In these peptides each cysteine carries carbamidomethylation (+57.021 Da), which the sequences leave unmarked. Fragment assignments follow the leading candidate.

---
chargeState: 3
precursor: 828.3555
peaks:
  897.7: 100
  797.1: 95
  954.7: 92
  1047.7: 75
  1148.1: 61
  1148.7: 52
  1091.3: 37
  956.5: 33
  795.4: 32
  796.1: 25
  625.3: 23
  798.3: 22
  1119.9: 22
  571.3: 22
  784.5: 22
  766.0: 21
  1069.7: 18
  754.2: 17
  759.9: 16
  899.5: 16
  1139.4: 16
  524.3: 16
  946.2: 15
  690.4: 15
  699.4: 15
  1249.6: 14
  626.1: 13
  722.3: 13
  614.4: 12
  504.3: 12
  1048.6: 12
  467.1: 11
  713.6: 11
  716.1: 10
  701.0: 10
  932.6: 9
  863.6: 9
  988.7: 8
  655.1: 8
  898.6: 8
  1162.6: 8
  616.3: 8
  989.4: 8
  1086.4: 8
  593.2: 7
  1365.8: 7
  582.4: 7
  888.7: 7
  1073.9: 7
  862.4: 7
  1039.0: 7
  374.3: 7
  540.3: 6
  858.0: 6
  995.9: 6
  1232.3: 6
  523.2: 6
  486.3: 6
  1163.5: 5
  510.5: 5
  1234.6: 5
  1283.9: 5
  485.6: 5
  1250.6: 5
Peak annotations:
486.3: y5-H2O
504.3: y5
625.3: y11²⁺
690.4: y6 or b7
766.0: y21³⁺
795.4: y14²⁺
897.7: y16²⁺ or b17²⁺
954.7: y17²⁺
1047.7: y18²⁺
1091.3: y19²⁺
1119.9: y20²⁺
1148.1: y21²⁺
1162.6: y10
1163.5: y10 iso1
1234.6: b12
1249.6: y11
1250.6: y11 iso1
Candidates, best first:
  STGGSWNFGPQDSNDN(deam)KWGEGNK, probability 50%
  STGGSWNFGPQDSN(deam)DNKWGEGNK, probability 40%
Positional isomers that this scan does not fully resolve.
Source protein: Trinucleotide repeat-containing gene 6B protein (TNRC6B, Q9UPQ9); Protein positions: 479-501

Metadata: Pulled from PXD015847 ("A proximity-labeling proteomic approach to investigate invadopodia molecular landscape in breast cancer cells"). The sample originates from Homo sapiens. enzyme=trypsin. Tandem mass spectra were obtained on LTQ Orbitrap Velos. Fragment tolerance: 0.5 m/z.